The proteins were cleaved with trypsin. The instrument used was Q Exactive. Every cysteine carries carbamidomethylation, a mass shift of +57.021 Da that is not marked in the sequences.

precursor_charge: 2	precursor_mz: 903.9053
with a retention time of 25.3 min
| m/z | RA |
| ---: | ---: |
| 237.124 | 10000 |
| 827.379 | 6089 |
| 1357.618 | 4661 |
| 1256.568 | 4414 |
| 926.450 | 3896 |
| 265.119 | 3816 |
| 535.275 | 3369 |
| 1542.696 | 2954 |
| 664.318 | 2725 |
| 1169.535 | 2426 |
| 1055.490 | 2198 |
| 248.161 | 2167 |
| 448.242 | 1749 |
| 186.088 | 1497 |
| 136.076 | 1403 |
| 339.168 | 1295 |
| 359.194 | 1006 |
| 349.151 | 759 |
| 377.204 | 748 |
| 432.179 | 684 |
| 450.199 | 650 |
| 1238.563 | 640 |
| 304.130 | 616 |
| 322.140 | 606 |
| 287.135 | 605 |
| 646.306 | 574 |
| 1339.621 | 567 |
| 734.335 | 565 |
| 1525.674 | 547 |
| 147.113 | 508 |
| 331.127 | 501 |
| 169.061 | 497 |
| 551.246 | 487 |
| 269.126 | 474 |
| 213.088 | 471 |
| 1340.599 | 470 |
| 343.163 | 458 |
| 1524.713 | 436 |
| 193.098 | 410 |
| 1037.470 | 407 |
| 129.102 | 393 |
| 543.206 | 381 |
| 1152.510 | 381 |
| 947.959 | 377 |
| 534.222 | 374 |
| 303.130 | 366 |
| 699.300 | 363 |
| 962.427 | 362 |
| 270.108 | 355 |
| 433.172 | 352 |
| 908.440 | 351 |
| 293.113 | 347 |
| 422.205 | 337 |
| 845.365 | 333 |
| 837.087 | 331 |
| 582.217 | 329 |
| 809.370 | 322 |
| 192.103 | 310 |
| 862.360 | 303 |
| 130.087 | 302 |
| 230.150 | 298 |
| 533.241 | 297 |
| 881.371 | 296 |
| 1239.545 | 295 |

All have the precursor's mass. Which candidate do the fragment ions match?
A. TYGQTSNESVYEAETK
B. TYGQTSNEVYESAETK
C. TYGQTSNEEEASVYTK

B fits best.

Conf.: 0.99
Peak labels:
| m/z | ion |
|---|---|
| 147.113 | y1 |
| 248.161 | y2 |
| 377.204 | y3 |
| 448.242 | y4 |
| 535.275 | y5 |
| 664.318 | y6 |
| 827.379 | y7 |
| 926.450 | y8 |
| 1055.490 | y9 |
| 1169.535 | y10 |
| 1256.568 | y11 |
| 1357.618 | y12 |
| 1542.696 | y14 |
| 265.119 | b2 |
| 322.140 | b3 |
| 450.199 | b4 |
| 551.246 | b5 |
| 881.371 | b8 |
| 129.102 | y1-H2O |
| 130.087 | y1-NH3 |
| 230.150 | y2-H2O |
| 359.194 | y3-H2O |
| 646.306 | y6-H2O |
| 809.370 | y7-H2O |
| 908.440 | y8-H2O |
| 1152.510 | y10-NH3 |
| 1238.563 | y11-H2O |
| 1239.545 | y11-NH3 |
| 1340.599 | y12-NH3 |
| 734.335 | y13-H2O^2 |
| 1525.674 | y14-NH3 |
| 304.130 | b3-H2O |
| 433.172 | b4-NH3 |
| 533.241 | b5-H2O |
| 534.222 | b5-NH3 |
| 962.427 | b9-H2O |
| 237.124 | a2 |
| 422.205 | a4 |
| 186.088 | int(GQ) |
| 269.126 | int(GQT-H2O) |
| 287.135 | int(GQT) |
| 293.113 | int(YE) |
| 303.130 | int(TSN) |
| 331.127 | int(SNE) |
| 343.163 | int(NEV) |
| 349.151 | int(YGQ) |
| 136.076 | imm(Y) |